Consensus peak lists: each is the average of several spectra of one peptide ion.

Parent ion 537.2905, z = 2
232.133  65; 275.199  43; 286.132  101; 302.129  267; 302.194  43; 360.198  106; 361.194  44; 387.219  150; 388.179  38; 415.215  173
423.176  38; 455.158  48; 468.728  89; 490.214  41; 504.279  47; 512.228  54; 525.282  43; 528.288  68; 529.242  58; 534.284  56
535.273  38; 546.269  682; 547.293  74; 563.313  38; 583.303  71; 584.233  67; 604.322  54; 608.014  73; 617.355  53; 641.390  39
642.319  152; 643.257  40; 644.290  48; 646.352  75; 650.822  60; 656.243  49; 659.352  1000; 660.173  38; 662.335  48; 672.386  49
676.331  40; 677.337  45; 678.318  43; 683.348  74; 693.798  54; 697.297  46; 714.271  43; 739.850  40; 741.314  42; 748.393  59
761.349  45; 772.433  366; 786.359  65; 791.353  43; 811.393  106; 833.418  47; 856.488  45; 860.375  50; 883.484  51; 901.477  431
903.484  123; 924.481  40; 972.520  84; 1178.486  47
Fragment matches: 232.13 y2 | 360.20 y3 | 546.27 y4 | 659.35 y5 | 772.43 y6 | 901.48 y7 | 972.52 y8 | 302.13 b3 | 415.22 b4 | 528.29 b5 | 529.24 y4-NH3 | 642.32 y5-NH3 | 883.48 y7-H2O | 387.22 a4
Leading candidate: TAEIIWQGR (99%)
PTMs: none | Formula: C48H76N14O14 | Theoretical neutral mass: 1072.5665 Da | Backbone bonds with an ion: 7 of 8 | Order not fixed by the main ion series: G8-R9

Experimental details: Derived from Zea mays. Acquired with CID fragmentation.